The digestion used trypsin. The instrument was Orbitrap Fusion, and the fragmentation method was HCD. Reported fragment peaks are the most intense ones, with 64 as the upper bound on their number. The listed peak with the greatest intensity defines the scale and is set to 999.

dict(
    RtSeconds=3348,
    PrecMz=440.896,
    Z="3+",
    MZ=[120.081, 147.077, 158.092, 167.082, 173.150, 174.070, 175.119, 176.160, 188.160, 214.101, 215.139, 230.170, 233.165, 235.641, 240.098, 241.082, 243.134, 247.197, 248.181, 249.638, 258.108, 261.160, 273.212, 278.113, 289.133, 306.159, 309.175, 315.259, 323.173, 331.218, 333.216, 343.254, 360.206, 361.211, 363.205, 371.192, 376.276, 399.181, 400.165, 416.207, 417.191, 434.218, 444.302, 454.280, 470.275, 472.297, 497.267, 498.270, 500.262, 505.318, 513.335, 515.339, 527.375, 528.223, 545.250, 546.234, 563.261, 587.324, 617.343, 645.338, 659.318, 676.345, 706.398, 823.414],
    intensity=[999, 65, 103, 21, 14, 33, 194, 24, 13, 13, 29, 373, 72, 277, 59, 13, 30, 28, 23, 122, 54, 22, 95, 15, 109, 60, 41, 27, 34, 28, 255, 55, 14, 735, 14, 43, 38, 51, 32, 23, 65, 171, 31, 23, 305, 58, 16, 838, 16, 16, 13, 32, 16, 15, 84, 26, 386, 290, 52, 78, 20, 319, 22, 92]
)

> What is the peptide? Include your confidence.
  [TMT6plex]-MHFLEQMR - very high, 99%

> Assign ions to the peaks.
175.12: y1; 306.16: y2; 434.22: y3; 563.26: y4; 676.35: y5; 823.41: y6; 361.21: b1; 498.27: b2; 249.64: b2^2; 645.34: b3; 323.17: b3^2; 158.09: y1-17; 289.13: y2-17; 416.21: y3-18; 417.19: y3-17; 545.25: y4-18; 546.23: y4-17; 659.32: y5-17; 333.22: a1; 470.28: a2; 617.34: a3; 215.14: int LE-28; 233.17: int FL-28; 240.10: int EQ-18; 243.13: int LE; 258.11: int EQ; 261.16: int FL; 371.19: int LEQ; 120.08: F immonium; 230.17: tag ion